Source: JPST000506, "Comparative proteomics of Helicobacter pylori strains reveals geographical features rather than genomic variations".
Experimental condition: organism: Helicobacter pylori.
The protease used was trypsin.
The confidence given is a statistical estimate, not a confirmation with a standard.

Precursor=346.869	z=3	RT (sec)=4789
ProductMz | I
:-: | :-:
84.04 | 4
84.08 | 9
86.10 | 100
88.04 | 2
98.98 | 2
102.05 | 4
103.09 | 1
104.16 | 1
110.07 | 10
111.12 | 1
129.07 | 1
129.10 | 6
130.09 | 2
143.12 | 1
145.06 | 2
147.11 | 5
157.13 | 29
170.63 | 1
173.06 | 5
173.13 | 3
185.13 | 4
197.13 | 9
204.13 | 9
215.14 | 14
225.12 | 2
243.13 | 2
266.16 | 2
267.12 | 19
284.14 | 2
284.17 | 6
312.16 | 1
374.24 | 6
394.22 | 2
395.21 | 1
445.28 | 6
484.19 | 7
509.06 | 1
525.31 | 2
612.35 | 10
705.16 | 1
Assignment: AIELSLQHK
Assignment confidence: near certain
Other possibilities: -
PTMs: none; Chemical formula: C46H79N13O14; Monoisotopic mass: 1037.5869 Da; Intensity explained: 73%; Backbone bonds with an ion: 5 of 8; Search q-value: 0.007; Species: Helicobacter pylori; Order not fixed by the main ion series: A1-I2, E3-L4, L6-Q7
Marked peaks: {"86.10": "imm. L/I", "157.13": "a2", "215.14": "internal-IE-CO", "110.07": "imm. H", "612.35": "y5", "84.08": "imm. K-NH3", "284.17": "y2", "129.10": "y1-H2O", "147.11": "y1", "185.13": "b2", "84.04": "imm. E-H2O", "102.05": "imm. E", "266.16": "y2-H2O", "394.22": "y3-H2O", "130.09": "y1-NH3", "525.31": "y4", "243.13": "internal-IE", "225.12": "internal-IE-H2O", "395.21": "y3-NH3"}